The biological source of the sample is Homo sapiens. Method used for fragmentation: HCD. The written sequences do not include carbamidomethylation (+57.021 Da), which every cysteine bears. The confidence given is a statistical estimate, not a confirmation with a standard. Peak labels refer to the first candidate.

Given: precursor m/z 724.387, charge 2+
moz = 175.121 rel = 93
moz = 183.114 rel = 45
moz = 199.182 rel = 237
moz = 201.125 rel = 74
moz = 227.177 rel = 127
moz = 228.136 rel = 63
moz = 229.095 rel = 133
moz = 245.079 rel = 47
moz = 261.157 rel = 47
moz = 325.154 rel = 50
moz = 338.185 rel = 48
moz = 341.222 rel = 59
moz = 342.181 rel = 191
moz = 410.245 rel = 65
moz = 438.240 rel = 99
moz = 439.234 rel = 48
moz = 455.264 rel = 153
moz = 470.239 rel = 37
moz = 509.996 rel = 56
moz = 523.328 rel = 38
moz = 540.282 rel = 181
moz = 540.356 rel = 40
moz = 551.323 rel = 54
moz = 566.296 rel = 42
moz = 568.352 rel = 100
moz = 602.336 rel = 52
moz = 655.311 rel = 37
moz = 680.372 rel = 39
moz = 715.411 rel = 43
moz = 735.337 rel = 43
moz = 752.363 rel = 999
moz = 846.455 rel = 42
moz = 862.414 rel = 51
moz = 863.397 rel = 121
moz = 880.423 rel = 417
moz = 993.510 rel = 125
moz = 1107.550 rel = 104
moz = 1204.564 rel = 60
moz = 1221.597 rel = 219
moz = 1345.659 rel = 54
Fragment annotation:
- 752.363: y6
- 880.423: y7
- 199.182: a2
- 1221.597: y10
- 342.181: internal-INN
- 540.282: y4
- 455.264: b4
- 229.095: internal-NN
- 227.177: b2
- 993.510: y8
- 863.397: y7-NH3
- 1107.550: y9
- 568.352: b5
- 438.240: b4-NH3
- 175.121: y1
- 228.136: internal-IN
- 1204.564: y10-NH3
- 341.222: b3
- 551.323: b5-NH3
- 862.414: y7-H2O
- 338.185: y2
- 439.234: y3
- 735.337: y6-NH3
- 540.356: a5
- 470.239: internal-NNLQ
- 655.311: y5
Possible peptides:
1. IINNLQPDTTYR (very strong, 99%)
Mods: none
Molecular formula: C63H102N18O21
Theoretical neutral mass: 1446.7467 Da
Matched intensity: 85%
From protein: Fibronectin type-III domain-containing protein 3A (FNDC3A, Q9Y2H6)
Position in protein: 914-925
Organism: Homo sapiens